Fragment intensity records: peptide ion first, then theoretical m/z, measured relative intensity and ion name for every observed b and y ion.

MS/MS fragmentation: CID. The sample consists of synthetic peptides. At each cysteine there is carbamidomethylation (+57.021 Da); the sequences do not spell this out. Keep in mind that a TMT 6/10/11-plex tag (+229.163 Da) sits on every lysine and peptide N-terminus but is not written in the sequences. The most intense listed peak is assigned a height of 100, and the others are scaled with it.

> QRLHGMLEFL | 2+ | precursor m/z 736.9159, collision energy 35
597.834 | 100 "b8^2"
671.369 | 79 "b9^2"
533.313 | 19 "b7^2"
476.771 | 16 "b6^2"
764.473 | 8 "b4"
709.359 | 7 "y6"
627.414 | 5 "b3"
411.251 | 4 "b5^2"
514.330 | 4 "b2"
846.418 | 4 "y7"
952.535 | 3 "b6"
1115.603 | 3 "y9"
1194.661 | 3 "b8"
279.170 | 2 "y2"
358.229 | 2 "b1"
558.305 | 2 "y9^2"
1065.619 | 2 "b7"
521.297 | 1 "y4"
652.337 | 1 "y5"
821.494 | 1 "b5"
959.502 | 1 "y8"

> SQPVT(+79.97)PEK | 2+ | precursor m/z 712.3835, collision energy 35
602.371 | 100 "y3"
376.276 | 32 "y1"
445.261 | 22 "b2"
979.506 | 12 "y6"
641.382 | 11 "b4"
1048.491 | 10 "b7"
317.202 | 5 "b1"
882.453 | 5 "y5"
505.318 | 4 "y2"
542.314 | 3 "b3"
490.257 | 2 "y6^2"
919.449 | 2 "b6"
783.385 | 1 "y4"
822.396 | 1 "b5"

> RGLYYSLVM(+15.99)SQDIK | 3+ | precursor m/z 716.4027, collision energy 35
829.924 | 100 "b12^2"
664.865 | 96 "b9^2"
591.348 | 85 "b8^2"
489.360 | 70 "y2"
376.276 | 57 "y1"
604.387 | 56 "y3"
541.813 | 50 "b7^2"
819.477 | 49 "y5"
772.411 | 36 "b11^2"
633.352 | 33 "y9^2"
886.466 | 32 "b13^2"
966.513 | 29 "y6"
732.445 | 23 "y4"
1181.688 | 17 "b8"
708.381 | 14 "b10^2"
1082.620 | 13 "b7"
485.271 | 12 "b6^2"
1065.581 | 6 "y7"
969.536 | 5 "b6"
386.271 | 4 "b1"
483.760 | 4 "y6^2"
882.503 | 4 "b5"
360.224 | 3 "b4^2"
443.293 | 3 "b2"
1328.723 | 3 "b9"
410.242 | 2 "y5^2"
533.294 | 2 "y7^2"
556.377 | 2 "b3"
589.836 | 2 "y8^2"
1265.697 | 2 "y9"
1415.755 | 2 "b10"
245.184 | 1 "y2^2"
278.692 | 1 "b3^2"
881.468 | 1 "y13^2"
1178.665 | 1 "y8"

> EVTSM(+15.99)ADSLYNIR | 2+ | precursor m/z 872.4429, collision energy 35
765.425 | 100 "y6"
979.460 | 38 "b7"
359.213 | 22 "b1"
458.281 | 17 "b2"
559.329 | 11 "b3"
646.361 | 7 "b4"
951.489 | 7 "y8"
1286.604 | 7 "y11"
793.396 | 6 "b5"
1179.576 | 5 "b9"
1185.557 | 5 "y10"
1385.673 | 5 "y12"
549.766 | 4 "y9^2"
565.309 | 4 "y4"
864.433 | 4 "b6"
880.452 | 4 "y7"
1066.492 | 4 "b8"
402.246 | 3 "y3"
678.393 | 3 "y5"
1098.525 | 3 "y9"
1342.640 | 3 "b10"
1569.767 | 3 "b12"
288.203 | 2 "y2"
1456.683 | 2 "b11"

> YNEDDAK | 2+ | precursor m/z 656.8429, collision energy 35
447.313 | 100 "y2"
866.373 | 99 "b5"
751.346 | 39 "b4"
562.340 | 35 "y3"
920.452 | 16 "y6"
636.319 | 12 "b3"
393.234 | 11 "b1"
677.367 | 9 "y4"
376.276 | 8 "y1"
507.276 | 6 "b2"
806.409 | 6 "y5"
937.410 | 6 "b6"

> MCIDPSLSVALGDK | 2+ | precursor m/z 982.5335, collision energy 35
749.352 | 100 "b4"
1215.715 | 81 "y10"
376.276 | 17 "y1"
1588.791 | 12 "b13"
732.445 | 10 "y5"
521.241 | 9 "b2"
918.546 | 9 "y7"
548.324 | 8 "y3"
1330.742 | 8 "y11"
634.325 | 6 "b3"
661.408 | 6 "y4"
1303.659 | 5 "b10"
361.211 | 4 "b1"
831.514 | 4 "y6"
1046.521 | 4 "b7"
1133.553 | 4 "b8"
1416.743 | 4 "b11"
933.437 | 3 "b6"
1031.630 | 3 "y8"
1232.622 | 3 "b9"
1603.856 | 3 "y13"
491.303 | 2 "y2"
1118.662 | 2 "y9"
1443.826 | 2 "y12"
1473.764 | 1 "b12"